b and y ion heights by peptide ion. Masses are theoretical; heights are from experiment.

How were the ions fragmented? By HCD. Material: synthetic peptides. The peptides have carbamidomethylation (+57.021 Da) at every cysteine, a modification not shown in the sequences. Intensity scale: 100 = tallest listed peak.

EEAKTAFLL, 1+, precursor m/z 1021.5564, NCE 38
245.186 8 y2+
259.092 100 b2+
330.130 25 b3+
458.225 19 b4+
559.272 40 b5+
630.309 25 b6+
692.434 5 y6+

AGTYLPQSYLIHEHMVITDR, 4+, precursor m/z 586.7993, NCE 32
129.066 9 b2+
175.119 31 y1+
230.114 17 b3+
391.194 19 y3+
393.177 4 b4+
436.226 15 y7++
500.748 5 y8++
504.278 38 y4+
506.261 4 b5+
569.277 48 y9++
581.284 4 b15+++
581.294 4 y14+++
603.346 29 y5+
613.645 100 y15+++
614.307 86 b16+++
625.819 40 y10++
651.340 12 y16+++
652.001 10 b17+++
682.361 26 y11++
734.387 23 y6+
763.893 23 y12++
807.409 87 y13++
871.422 44 b15++
871.438 44 y14++
871.445 44 y7+
919.965 41 y15++
920.956 34 b16++
1000.488 17 y8+
1137.547 18 y9+
1250.631 6 y10+

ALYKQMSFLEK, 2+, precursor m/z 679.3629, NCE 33
147.113 100 y1+
185.128 27 b2+
389.239 13 y3+
505.771 12 y8++
536.308 14 y4+
587.302 20 y9++
623.340 19 y5+
735.386 16 b6+
754.380 29 y6+
882.439 48 y7+
969.486 14 b8+
1010.534 30 y8+
1173.597 23 y9+

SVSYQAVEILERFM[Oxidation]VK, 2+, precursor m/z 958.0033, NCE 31
147.113 46 y1+
187.108 51 b2+
246.181 20 y2+
274.140 50 b3+
393.217 11 y3+
437.203 11 b4+
540.285 10 y4+
565.262 14 b5+
636.299 18 b6+
675.876 8 y11++
696.386 32 y5+
735.367 11 b7+
739.905 22 y12++
821.437 25 y13++
825.429 30 y6+
864.410 16 b8+
864.953 54 y14++
914.487 8 y15++
938.513 53 y7+
1051.597 46 y8+
1180.639 98 y9+
1279.708 82 y10+
1350.745 100 y11+
1375.722 13 b12+
1478.804 32 y12+
1522.790 10 b13+
1728.899 10 y14+

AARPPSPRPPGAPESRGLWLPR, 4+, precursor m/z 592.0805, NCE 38
143.081 7 b2+
175.119 21 y1+
272.172 19 y2+
299.183 41 b3+
385.256 8 y3+
396.235 3 b4+
417.241 31 b8++
479.265 6 y13+++
492.791 100 y8++
493.288 56 b5+
511.616 12 y14+++
542.294 9 b16+++
542.804 3 b11++
561.301 3 b17+++
571.335 15 y4+
578.323 20 b12++
580.320 16 b6+
596.001 3 y16+++
598.996 5 b18+++
605.838 5 y10++
625.011 3 y17+++
657.362 21 y18+++
661.022 15 b19+++
669.867 6 y12++
677.373 20 b7+
689.713 92 y19+++
691.370 51 b14++
698.717 17 b20+++
718.394 26 y13++
731.068 4 b21+++
734.886 2 b15++
741.441 16 y6+
766.920 52 y14++

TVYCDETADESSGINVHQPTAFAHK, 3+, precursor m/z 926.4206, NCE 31
147.113 6 y1+
201.123 72 b2+
284.172 41 y2+
355.209 20 y3+
364.187 14 b3+
502.277 17 y4+
518.770 5 y9++
524.217 2 b4+
573.314 8 y5+
625.325 15 y11++
639.244 3 b5+
674.362 4 y6+
710.378 7 y13++
753.894 10 y14++
771.415 100 y7+
797.410 15 y15++
861.932 14 y16++
899.473 13 y8+
919.445 22 y17++
954.964 26 y18++
1005.487 28 y19++
1036.532 44 y9+
1070.009 11 y20++
1127.522 24 y21++
1135.601 11 y10+
1138.492 5 b21++
1207.537 15 y22++
1249.644 27 y11+
1289.069 12 y23++
1419.749 10 y13+
1506.781 8 y14+
1593.813 8 y15+
1722.856 3 y16+
1837.883 4 y17+
1908.920 2 y18+